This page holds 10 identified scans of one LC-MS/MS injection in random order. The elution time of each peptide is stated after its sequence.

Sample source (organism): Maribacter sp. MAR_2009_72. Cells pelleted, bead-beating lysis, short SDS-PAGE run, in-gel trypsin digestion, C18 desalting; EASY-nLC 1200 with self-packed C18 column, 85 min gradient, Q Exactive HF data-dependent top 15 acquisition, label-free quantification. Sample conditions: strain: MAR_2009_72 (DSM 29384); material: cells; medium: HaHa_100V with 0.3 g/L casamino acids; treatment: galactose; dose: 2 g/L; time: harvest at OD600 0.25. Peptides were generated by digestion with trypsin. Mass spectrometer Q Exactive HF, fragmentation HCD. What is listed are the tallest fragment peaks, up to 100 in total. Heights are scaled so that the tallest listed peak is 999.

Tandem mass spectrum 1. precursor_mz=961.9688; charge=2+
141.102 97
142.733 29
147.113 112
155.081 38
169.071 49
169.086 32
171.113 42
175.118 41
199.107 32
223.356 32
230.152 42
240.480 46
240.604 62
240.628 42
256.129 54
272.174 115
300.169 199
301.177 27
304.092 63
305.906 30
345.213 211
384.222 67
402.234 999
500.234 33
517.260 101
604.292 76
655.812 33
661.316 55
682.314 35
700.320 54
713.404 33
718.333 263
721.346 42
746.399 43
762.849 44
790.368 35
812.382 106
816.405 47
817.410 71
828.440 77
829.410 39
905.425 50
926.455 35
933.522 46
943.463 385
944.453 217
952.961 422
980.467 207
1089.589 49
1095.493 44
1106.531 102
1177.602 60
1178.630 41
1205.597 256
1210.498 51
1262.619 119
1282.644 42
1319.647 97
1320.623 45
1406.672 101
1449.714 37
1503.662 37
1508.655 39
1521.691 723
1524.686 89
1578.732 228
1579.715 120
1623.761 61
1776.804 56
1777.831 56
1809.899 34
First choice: LWVGTRDDYVGGSDGPTK
Conf.: almost certain, 99%
Ions assigned: y1+ (147.11); int(GP) (155.08); int(PT-CO) (171.11); int(PT) (199.11); y2-H2O+ (230.15); int(GPT) (256.13); a2+ (272.17); b2+ (300.17); y3+ (345.21); y4-H2O+ (384.22); y4+ (402.23); y5-NH3+ (500.23); y5+ (517.26); y6+ (604.29); y7+ (661.32); y8-H2O+ (700.32); b6+ (713.40); y8+ (718.33); y15++ (762.85); y16++ (812.38); y9+ (817.41); b7+ (828.44); y17++ (905.43); b8+ (943.46); prec-H2O++ (952.96); y10+ (980.47); y11+ (1095.49); b9+ (1106.53); a10+ (1177.60); b10+ (1205.60); b11+ (1262.62); b12+ (1319.65); b13+ (1406.67); b14-H2O+ (1503.66); b14+ (1521.69); y15+ (1524.69); b15+ (1578.73); y16+ (1623.76); b17+ (1776.80)
Recorded at 43.2 min

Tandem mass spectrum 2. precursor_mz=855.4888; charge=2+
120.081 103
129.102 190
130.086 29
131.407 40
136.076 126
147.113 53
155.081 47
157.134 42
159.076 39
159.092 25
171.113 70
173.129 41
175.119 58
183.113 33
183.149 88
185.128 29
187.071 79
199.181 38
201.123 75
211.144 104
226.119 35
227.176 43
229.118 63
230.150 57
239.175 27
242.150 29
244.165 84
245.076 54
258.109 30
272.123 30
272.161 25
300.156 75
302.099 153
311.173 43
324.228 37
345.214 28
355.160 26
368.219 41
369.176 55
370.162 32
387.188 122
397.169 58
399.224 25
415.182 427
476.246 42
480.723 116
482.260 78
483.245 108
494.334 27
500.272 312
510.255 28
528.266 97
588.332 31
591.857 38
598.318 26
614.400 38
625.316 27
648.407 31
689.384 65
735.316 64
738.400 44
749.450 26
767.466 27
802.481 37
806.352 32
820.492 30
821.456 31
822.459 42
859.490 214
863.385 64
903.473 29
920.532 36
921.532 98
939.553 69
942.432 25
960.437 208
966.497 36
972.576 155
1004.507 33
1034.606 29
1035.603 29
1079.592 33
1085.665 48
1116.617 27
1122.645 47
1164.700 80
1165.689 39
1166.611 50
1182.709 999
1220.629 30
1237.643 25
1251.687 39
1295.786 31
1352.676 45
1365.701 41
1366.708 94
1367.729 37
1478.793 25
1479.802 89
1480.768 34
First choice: LGEDIPIIGLTATATPK
Conf.: almost certain, 99%
Ions assigned: y1-H2O+ (129.10); y1-NH3+ (130.09); y1+ (147.11); int(GE-CO) (159.08); b2+ (171.11); int(IP-CO) (183.15); int(GE) (187.07); int(II-CO) (199.18); int(DI-CO) (201.12); int(IP) (211.14); int(II) (227.18); int(DI) (229.12); y2+ (244.17); int(ED) (245.08); a3+ (272.16); b3+ (300.16); int(GED) (302.10); int(IPI) (324.23); y3+ (345.21); a4+ (387.19); b4-H2O+ (397.17); y4-NH3+ (399.22); b4+ (415.18); int(PIIGL) (494.33); y5-NH3+ (500.27); b5-H2O+ (510.26); b5+ (528.27); y6+ (588.33); y12++ (591.86); b6+ (625.32); y13++ (648.41); y7+ (689.38); b7+ (738.40); y9+ (859.49); y10+ (972.58); y11+ (1085.67); b11+ (1122.65); y12-H2O+ (1164.70); y12-NH3+ (1165.69); y12+ (1182.71); y13+ (1295.79)
Recorded at 70.9 min

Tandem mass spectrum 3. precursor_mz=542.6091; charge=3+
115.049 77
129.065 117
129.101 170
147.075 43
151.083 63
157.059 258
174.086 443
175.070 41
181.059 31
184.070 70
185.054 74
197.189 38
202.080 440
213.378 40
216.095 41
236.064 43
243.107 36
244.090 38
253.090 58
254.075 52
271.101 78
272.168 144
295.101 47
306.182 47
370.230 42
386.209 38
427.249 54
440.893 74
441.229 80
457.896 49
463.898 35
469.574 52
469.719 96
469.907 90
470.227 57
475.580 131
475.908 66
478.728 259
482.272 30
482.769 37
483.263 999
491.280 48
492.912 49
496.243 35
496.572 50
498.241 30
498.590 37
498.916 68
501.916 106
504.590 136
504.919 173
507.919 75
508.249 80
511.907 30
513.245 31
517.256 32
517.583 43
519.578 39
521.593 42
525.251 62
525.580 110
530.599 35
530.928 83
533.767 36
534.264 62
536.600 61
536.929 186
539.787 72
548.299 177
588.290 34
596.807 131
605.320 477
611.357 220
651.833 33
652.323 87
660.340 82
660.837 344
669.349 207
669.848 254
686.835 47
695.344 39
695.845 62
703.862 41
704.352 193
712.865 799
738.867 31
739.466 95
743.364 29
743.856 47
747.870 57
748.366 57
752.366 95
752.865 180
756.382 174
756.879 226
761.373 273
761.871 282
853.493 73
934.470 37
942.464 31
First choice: NSSQNNQNKKPNPR
Conf.: almost certain, 99%
Ions assigned: int(SS-CO) (147.08); int(SS-H2O) (157.06); a2+ (174.09); int(SS) (175.07); b2-H2O+ (184.07); b2-NH3+ (185.05); b2+ (202.08); int(SQ) (216.10); int(QN) (243.11); b3-H2O+ (271.10); y2+ (272.17); y5++ (306.18); y6++ (370.23); y3+ (386.21); y7++ (427.25); y12+++ (475.58); y8-NH3++ (482.77); y4+ (483.26); y8++ (491.28); y13+++ (504.59); prec-H2O+++ (536.60); prec-NH3+++ (536.93); y9-NH3++ (539.79); y9++ (548.30); y10-NH3++ (596.81); y10++ (605.32); y5+ (611.36); y11-NH3++ (660.84); y11++ (669.35); y11++ isotope (669.85); y12-H2O++ (703.86); y12-NH3++ (704.35); y12++ (712.87); y13-NH3++ (747.87); y13-NH3++ isotope (748.37); y13++ (756.38); y13++ isotope (756.88); y7+ (853.49)
Recorded at 8.0 min

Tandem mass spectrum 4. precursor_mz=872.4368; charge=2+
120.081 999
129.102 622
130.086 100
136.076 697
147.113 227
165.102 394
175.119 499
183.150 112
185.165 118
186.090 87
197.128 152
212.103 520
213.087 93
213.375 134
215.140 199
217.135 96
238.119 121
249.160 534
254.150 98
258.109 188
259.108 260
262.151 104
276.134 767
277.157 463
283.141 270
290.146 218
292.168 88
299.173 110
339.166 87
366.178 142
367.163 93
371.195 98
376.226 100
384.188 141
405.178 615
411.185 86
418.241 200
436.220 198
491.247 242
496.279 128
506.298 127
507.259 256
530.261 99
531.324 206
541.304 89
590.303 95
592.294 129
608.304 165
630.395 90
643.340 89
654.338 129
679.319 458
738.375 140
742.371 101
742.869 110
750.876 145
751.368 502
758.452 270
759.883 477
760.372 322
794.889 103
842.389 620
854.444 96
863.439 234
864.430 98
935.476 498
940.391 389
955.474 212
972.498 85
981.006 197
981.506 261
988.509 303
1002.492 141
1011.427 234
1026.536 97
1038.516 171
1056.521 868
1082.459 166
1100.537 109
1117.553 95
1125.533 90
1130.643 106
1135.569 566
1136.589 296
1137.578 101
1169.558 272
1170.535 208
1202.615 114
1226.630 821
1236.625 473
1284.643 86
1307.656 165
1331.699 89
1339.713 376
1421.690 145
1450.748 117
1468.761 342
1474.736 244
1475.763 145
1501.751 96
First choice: FQELGITIYSTGGTEK
Conf.: highly likely, 90%
Ions assigned: imm(F) (120.08); y1-H2O+ (129.10); y1-NH3+ (130.09); imm(Y) (136.08); y1+ (147.11); b2-NH3+ (259.11); b2+ (276.13); int(QEL) (371.20); b3+ (405.18); y5+ (491.25); y6+ (592.29); y8+ (842.39); prec-H2O++ (863.44); y9+ (955.47); y10-H2O+ (1038.52); y10+ (1056.52); b10-NH3+ (1135.57); y12+ (1226.63); b11-NH3+ (1236.63); y13+ (1339.71); y14+ (1468.76)
Recorded at 59.7 min

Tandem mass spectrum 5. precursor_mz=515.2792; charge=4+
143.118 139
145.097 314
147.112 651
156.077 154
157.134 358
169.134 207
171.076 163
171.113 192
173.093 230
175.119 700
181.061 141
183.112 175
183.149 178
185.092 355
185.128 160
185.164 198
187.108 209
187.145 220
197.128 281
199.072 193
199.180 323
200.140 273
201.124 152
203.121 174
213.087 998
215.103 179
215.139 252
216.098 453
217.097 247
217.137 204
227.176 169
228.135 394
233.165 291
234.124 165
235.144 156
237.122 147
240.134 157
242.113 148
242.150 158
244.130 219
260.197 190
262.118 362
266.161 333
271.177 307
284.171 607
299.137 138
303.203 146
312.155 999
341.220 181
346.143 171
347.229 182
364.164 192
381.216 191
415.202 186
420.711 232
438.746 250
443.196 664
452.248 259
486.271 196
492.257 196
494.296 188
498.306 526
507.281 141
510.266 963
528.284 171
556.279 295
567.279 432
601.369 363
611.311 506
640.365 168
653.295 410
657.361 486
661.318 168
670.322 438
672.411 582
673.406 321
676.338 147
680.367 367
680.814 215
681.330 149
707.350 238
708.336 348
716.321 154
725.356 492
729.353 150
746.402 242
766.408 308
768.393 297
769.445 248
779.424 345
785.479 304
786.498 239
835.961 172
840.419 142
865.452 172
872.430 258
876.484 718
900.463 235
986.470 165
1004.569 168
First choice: TNTALYDKFKPVIDASFK
Conf.: almost certain, 99%
Ions assigned: y1+ (147.11); b2-NH3+ (199.07); b2+ (216.10); b3-H2O+ (299.14); y3+ (381.22); y8++ (438.75); y4+ (452.25); y5+ (567.28); y11++ (640.37); y6+ (680.37); b13++ (746.40); y7+ (779.42); y14++ (835.96); y8+ (876.48); y9+ (1004.57)
Recorded at 59.2 min

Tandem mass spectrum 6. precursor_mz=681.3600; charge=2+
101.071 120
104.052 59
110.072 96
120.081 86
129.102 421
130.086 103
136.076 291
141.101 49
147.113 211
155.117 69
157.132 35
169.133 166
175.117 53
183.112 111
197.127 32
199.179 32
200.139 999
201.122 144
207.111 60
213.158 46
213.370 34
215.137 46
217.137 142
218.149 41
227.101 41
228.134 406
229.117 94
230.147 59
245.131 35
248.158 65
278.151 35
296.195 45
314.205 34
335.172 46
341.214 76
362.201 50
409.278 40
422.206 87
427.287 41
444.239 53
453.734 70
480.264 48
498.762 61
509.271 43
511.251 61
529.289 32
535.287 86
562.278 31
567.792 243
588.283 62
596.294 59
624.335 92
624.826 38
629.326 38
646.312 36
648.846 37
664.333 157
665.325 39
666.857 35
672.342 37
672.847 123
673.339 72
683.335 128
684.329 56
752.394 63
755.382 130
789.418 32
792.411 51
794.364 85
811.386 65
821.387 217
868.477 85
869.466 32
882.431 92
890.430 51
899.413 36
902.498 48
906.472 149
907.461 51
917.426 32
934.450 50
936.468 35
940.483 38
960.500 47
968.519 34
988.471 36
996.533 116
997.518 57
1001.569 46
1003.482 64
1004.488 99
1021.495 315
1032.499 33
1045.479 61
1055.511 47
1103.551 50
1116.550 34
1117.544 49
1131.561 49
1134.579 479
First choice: NILDNKELSGMK
Conf.: almost certain, 99%
Ions assigned: imm(M) (104.05); y1-H2O+ (129.10); y1-NH3+ (130.09); y1+ (147.11); int(LS-H2O) (183.11); a2+ (200.14); int(LS) (201.12); b2+ (228.13); int(LD) (229.12); y2+ (278.15); y3+ (335.17); b3+ (341.21); y4+ (422.21); y8++ (453.73); y9++ (511.25); y5+ (535.29); y10++ (567.79); y11++ (624.34); y6+ (664.33); prec-NH3++ (672.85); y8+ (906.47); y9-H2O+ (1003.48); y9+ (1021.50); y10-NH3+ (1117.54); y10+ (1134.58)
Probably mixed in: LMQRPEIQYAQSSFNTK [z=3] - b2+ (245.13); y2+ (248.16); y3+ (362.20); y4+ (509.27); b4+ (529.29); y6+ (683.34); b6+ (755.38); y8+ (882.43); b8+ (996.53)
Recorded at 41.4 min

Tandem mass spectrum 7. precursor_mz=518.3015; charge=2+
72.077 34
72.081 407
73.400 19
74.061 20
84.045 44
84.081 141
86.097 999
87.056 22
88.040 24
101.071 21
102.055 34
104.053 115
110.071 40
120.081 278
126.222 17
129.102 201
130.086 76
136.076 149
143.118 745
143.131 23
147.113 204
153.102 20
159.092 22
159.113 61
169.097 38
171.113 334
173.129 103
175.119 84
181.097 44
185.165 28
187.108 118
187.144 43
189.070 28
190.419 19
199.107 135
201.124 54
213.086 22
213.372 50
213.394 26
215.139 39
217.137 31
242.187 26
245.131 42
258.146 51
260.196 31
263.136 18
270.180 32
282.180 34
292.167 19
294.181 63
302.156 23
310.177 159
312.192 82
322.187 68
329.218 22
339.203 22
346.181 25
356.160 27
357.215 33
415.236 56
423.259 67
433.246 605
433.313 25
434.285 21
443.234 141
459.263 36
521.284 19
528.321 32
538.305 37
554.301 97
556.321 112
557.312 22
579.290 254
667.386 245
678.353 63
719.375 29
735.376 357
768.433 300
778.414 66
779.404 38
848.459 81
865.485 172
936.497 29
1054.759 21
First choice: GLPTLMIYK
Conf.: almost certain, 99%
Ions assigned: imm(T) (74.06); imm(K-NH3) (84.08); imm(L/I) (86.10); imm(M) (104.05); y1-H2O+ (129.10); y1-NH3+ (130.09); imm(Y) (136.08); a2+ (143.12); y1+ (147.11); b2-H2O+ (153.10); b2+ (171.11); int(PT-H2O) (181.10); int(TL-CO) (187.14); int(PT) (199.11); int(TL) (215.14); int(LM-CO) (217.14); int(LM) (245.13); y2-H2O+ (292.17); int(LPT-H2O) (294.18); y2+ (310.18); int(LPT) (312.19); int(TLM) (346.18); y3+ (423.26); y7++ (433.25); int(PTLM) (443.23); int(TLMI) (459.26); y4+ (554.30); int(PTLMI) (556.32); y5+ (667.39); int(PTLMIY) (719.38); y6+ (768.43); y7-NH3+ (848.46); y7+ (865.49)
Probably mixed in: VSIGVGAEFR [z=2] - y1+ (175.12); b2+ (187.11); y2+ (322.19); b4+ (357.22); y5+ (579.29); y6+ (678.35); y7+ (735.38)
Recorded at 55.0 min

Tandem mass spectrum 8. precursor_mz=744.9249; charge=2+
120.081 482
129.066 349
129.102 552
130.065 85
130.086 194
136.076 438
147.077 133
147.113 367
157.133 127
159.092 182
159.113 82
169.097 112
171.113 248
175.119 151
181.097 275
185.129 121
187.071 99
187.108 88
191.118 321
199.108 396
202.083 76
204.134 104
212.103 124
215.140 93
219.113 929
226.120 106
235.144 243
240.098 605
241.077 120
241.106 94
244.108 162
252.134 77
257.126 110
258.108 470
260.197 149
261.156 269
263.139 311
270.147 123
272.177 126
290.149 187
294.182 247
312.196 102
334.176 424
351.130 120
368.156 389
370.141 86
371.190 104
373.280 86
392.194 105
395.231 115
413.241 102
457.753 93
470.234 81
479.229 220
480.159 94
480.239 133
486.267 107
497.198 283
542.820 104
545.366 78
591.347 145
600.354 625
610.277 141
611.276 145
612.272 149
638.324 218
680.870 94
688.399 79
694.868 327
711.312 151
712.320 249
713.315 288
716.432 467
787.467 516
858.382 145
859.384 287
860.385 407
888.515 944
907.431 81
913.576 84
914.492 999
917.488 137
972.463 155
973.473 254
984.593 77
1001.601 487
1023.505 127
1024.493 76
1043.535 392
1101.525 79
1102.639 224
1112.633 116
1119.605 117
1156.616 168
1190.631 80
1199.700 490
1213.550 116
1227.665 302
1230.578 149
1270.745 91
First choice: FAAPTLTAGNTALLK
Conf.: almost certain, 99%
Ions assigned: imm(F) (120.08); y1-H2O+ (129.10); y1-NH3+ (130.09); y1+ (147.11); a2+ (191.12); b2+ (219.11); int(APT-H2O) (252.13); y2+ (260.20); int(APT) (270.15); b3+ (290.15); y3+ (373.28); int(PTLT) (413.24); y11-H2O++ (542.82); y5+ (545.37); y12-H2O++ (591.35); y12++ (600.35); y7+ (716.43); y8+ (787.47); y9+ (888.52); y10+ (1001.60); y11+ (1102.64); y12+ (1199.70); y13+ (1270.75)
Probably mixed in: EQQELFTMSMNK [z=2] - b2+ (258.11); y2+ (261.16); y3+ (392.19); y4+ (479.23); y6+ (711.31); y7+ (858.38)
Recorded at 52.9 min

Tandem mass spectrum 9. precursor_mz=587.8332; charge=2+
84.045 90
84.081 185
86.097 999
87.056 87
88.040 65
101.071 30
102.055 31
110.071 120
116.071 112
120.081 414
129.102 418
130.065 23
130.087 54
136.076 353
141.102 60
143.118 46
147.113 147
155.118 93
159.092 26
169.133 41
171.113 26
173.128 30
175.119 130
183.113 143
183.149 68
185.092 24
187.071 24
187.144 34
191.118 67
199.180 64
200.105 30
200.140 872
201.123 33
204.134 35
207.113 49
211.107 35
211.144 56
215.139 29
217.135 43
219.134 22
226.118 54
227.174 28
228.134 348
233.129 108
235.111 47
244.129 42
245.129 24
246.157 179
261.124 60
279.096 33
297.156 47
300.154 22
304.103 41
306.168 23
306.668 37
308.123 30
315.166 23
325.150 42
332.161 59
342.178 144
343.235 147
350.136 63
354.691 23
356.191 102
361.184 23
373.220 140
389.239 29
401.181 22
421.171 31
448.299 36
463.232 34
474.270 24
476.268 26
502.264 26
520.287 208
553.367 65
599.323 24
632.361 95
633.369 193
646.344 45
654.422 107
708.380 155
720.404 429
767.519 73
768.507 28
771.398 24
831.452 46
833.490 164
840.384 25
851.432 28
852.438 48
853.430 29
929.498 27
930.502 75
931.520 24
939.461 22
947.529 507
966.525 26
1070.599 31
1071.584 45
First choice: NINLSLFPTR
Conf.: almost certain, 99%
Ions assigned: imm(L/I) (86.10); a1+ (87.06); imm(F) (120.08); int(LS-CO) (173.13); y1+ (175.12); int(LS-H2O) (183.11); a2+ (200.14); int(LS) (201.12); b2-NH3+ (211.11); int(FP-CO) (217.14); b2+ (228.13); int(FP) (245.13); int(NLS-H2O) (297.16); int(NLS) (315.17); b3-NH3+ (325.15); b3+ (342.18); y3-NH3+ (356.19); y3+ (373.22); y8++ (474.27); y4+ (520.29); y5+ (633.37); y6+ (720.40); y7+ (833.49); y8-NH3+ (930.50); y8+ (947.53)
Recorded at 59.4 min

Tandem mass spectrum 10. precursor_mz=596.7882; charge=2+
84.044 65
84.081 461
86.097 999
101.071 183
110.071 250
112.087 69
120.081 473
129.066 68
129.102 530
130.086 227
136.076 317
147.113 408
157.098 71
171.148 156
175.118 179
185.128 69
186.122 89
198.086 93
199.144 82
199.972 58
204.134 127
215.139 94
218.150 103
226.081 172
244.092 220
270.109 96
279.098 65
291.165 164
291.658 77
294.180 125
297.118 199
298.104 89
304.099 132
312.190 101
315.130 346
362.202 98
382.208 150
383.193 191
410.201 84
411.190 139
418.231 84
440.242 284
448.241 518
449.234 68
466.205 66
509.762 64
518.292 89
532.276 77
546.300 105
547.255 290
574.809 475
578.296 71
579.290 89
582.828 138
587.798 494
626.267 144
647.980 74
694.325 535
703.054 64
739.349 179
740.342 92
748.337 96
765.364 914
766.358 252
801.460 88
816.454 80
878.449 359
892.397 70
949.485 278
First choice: QDAIAFSNGNR
Conf.: almost certain, 99%
Ions assigned: imm(Q-NH3) (84.04); imm(L/I) (86.10); a1+ (101.07); imm(R-NH3) (112.09); imm(F) (120.08); y1+ (175.12); int(AI) (185.13); b2-H2O+ (226.08); b2+ (244.09); b3-H2O+ (297.12); b3-NH3+ (298.10); b3+ (315.13); b4-H2O+ (410.20); b4-NH3+ (411.19); y5+ (547.26); y6+ (694.33); y7-NH3+ (748.34); y7+ (765.36); y8+ (878.45); y9+ (949.49)
Recorded at 32.0 min